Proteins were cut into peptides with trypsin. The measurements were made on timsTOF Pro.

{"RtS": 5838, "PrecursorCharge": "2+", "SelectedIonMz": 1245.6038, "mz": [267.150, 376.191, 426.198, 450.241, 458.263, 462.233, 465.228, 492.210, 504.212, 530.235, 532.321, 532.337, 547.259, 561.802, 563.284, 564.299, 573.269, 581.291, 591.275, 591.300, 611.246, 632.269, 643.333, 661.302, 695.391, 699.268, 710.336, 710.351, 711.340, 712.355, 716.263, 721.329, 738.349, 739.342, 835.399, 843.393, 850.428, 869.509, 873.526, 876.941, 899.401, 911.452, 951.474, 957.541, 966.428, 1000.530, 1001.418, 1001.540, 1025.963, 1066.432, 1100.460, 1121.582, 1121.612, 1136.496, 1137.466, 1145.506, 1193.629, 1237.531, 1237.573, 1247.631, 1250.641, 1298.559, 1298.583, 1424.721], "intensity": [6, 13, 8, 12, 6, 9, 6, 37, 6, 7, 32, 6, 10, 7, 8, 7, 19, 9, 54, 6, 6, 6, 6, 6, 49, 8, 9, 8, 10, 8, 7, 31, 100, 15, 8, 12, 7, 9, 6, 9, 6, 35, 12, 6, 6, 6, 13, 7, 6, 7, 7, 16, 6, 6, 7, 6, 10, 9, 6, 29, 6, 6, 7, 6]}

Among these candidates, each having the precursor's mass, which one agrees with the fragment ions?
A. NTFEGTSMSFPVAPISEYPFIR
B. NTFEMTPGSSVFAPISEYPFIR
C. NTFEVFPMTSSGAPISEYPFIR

Option C. The b and y ion matches total 6 for A, 6 for B and 12 for C.

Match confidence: confident
Peak annotations:
b4 492.210
int PMTSS 504.212
y4 532.321
a5 563.284
b5-H2O 573.269
b5 591.275
y5 695.391
a6 710.351
y13^2+ 712.355
b6-NH3 721.329
b6 738.349
b7 835.399
y16^2+ 876.941
y7 911.452
b8 966.428
y9 1121.612
b10-H2O 1136.496
b12 1298.583